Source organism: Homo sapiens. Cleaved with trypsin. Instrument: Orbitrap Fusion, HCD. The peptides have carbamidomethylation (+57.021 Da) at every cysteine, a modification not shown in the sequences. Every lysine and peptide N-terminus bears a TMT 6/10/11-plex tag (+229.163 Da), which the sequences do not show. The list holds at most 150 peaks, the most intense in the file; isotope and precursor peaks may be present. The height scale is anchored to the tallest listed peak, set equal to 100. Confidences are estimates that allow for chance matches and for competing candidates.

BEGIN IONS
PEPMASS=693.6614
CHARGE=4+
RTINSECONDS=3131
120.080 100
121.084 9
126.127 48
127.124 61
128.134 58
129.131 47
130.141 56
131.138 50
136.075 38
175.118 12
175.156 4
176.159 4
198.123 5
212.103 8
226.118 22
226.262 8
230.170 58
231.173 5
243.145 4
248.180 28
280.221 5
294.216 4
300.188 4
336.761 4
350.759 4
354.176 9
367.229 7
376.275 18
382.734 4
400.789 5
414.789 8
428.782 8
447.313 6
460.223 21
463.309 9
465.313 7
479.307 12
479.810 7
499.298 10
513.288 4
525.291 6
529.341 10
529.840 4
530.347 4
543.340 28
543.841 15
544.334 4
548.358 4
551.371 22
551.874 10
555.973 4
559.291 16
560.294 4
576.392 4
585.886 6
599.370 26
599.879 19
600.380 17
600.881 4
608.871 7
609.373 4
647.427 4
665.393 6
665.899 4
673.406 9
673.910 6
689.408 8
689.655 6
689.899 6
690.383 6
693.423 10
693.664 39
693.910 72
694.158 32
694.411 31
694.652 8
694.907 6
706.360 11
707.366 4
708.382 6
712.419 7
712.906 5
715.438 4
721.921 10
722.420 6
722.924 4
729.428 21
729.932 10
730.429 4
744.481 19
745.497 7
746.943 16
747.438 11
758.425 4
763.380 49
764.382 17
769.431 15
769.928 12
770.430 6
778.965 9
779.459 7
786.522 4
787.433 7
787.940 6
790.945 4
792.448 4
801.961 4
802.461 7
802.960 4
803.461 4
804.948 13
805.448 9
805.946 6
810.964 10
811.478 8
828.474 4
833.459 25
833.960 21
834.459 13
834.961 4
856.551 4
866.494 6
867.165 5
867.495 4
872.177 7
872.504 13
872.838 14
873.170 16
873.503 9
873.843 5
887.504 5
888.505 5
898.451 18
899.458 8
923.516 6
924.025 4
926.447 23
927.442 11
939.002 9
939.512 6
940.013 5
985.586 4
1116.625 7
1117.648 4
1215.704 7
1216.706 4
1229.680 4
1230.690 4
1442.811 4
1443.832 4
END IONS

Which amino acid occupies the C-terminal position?
Arginine (R).

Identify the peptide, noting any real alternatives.
KLQEQLMGAVVMEKPNIR, near certain

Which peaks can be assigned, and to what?
175.118 y1, 499.298 y4, 856.551 y5, 428.782 y5²⁺, 985.586 y6, 1116.625 y7, 1215.704 y8, 1442.811 y11, 721.921 y11²⁺, 787.433 y12²⁺, 525.291 y12³⁺, 294.216 b1²⁺, 350.759 b2²⁺, 414.789 b3²⁺, 479.307 b4²⁺, 543.340 b5²⁺, 599.879 b6²⁺, 665.393 b7²⁺, 729.428 b9²⁺, 778.965 b10²⁺, 866.494 b17³⁺, 712.906 y11-H2O²⁺, 689.408 p-NH3⁴⁺, 230.170 tag ion, 126.127 reporter ion, 127.124 reporter ion, 128.134 reporter ion, 129.131 reporter ion, 130.141 reporter ion, 131.138 reporter ion, 231.173 tag ion M+1, 479.810 b4²⁺ M+1, 543.841 b5²⁺ M+1, 600.380 b6²⁺ M+1, 600.881 b6²⁺ M+2, 665.899 b7²⁺ M+1, 689.655 p-NH3⁴⁺ M+1, 689.899 p-NH3⁴⁺ M+2, 722.420 y11²⁺ M+1, 722.924 y11²⁺ M+2, 729.932 b9²⁺ M+1, 730.429 b9²⁺ M+2, 787.940 y12²⁺ M+1, 1216.706 y8 M+1

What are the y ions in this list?
y1, y4, y5, y6, y7, y8, y11 and y12.

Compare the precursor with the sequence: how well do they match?
With a calculated m/z of 693.6615, the error comes to -0.2 ppm.

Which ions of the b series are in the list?
b1, b2, b3, b4, b5, b6, b7, b9, b10 and b17.